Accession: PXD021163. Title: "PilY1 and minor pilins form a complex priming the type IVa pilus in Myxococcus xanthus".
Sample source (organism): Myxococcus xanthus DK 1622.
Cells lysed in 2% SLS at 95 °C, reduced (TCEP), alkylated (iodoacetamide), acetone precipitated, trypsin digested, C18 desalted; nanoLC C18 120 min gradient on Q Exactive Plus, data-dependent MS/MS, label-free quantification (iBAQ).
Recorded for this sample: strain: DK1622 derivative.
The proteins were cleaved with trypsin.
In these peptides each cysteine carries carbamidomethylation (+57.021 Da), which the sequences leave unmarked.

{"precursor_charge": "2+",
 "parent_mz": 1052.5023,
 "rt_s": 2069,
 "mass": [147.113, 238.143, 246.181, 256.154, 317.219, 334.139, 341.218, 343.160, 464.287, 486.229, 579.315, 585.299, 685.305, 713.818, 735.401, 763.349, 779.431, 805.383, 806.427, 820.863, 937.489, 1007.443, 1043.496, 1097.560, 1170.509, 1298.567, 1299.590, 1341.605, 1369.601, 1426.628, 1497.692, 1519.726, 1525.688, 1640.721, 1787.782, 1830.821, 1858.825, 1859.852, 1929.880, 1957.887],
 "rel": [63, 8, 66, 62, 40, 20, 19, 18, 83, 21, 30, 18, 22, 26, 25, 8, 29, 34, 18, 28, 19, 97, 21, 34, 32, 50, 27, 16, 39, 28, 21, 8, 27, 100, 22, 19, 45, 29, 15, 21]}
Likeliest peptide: AREEVGYSDYQAGVDFAVK
Confidence in the match: very high, 99%
Modified residues: none | Explained intensity: 85% | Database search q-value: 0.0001 | Protein: Treponemal membrane protein B-like protein (MXAN_5193, Q1D1X7) | Organism: Myxococcus xanthus | Precursor neutral mass: 2102.990 Da | Order not fixed by the main ion series: A1-E4, G6-Y7, S8-D9
Fragment matches:
b15: 1640.721
b9: 1007.443
y4: 464.287
y2: 246.181
y1: 147.113
b11: 1298.567
b17: 1858.825
y3: 317.219
b12: 1369.601
b7: 805.383
y10: 1097.560
b10: 1170.509
y5: 579.315
y17-NH3: 1859.852
b13: 1426.628
b15^2: 820.863
b14: 1525.688
b13^2: 713.818
y7: 735.401
b16: 1787.782
b12^2: 685.305
precursor-H2O^2: 1043.496
b18: 1957.887
a14: 1497.692
b4: 486.229
int(DFA): 334.139
a17: 1830.821
int(AGVD): 343.160
b5: 585.299
a12: 1341.605
y14: 1519.726
b14^2: 763.349